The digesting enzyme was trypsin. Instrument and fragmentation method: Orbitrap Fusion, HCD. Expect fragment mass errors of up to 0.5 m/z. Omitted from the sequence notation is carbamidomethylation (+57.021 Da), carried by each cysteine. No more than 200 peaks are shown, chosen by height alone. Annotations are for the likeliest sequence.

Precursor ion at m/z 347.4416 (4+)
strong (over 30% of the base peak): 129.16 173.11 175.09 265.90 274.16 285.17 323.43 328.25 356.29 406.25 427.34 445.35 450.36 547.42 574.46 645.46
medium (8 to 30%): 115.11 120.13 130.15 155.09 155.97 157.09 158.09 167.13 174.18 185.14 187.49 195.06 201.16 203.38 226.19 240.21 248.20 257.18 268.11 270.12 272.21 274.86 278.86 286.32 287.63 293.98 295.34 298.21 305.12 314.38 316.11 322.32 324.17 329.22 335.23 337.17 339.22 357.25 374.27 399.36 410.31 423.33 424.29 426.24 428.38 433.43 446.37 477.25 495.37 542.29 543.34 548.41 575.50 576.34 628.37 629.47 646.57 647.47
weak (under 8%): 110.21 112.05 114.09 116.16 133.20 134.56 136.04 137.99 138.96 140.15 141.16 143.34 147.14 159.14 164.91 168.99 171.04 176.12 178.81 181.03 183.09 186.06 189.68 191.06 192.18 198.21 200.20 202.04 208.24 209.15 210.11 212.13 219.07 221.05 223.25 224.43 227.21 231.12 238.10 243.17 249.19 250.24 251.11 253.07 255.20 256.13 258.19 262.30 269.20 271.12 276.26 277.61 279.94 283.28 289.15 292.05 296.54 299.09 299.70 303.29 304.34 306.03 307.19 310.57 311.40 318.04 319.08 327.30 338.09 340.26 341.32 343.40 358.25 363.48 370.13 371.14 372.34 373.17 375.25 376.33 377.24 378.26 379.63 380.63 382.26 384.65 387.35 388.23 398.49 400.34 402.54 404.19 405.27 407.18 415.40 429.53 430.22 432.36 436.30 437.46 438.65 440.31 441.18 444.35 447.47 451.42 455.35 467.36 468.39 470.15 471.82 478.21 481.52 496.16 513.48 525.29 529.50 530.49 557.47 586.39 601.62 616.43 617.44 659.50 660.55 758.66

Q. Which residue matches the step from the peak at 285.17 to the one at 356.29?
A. Between the peaks lies a gap of 71.12, matching alanine (A), for which the residue mass is 71.04.

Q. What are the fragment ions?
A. 175.09 [y1], 303.29 [y2], 374.27 [y3], 445.35 [y4], 574.46 [y5], 645.46 [y6], 323.43 [y6^2], 423.33 [y8^2], 285.17 [b2], 356.29 [b3], 427.34 [b4], 542.29 [b5], 410.31 [b4-17], 129.16 [a1], 328.25 [a3], 375.25 [y3 M+1], 446.37 [y4 M+1], 543.34 [b5 M+1], 575.50 [y5 M+1], 646.57 [y6 M+1]

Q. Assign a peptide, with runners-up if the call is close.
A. RQAADSIAEAAKR
Probability: 0.99
Alternative assignments: none close

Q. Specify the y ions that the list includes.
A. y1, y2, y3, y4, y5, y6 and y8.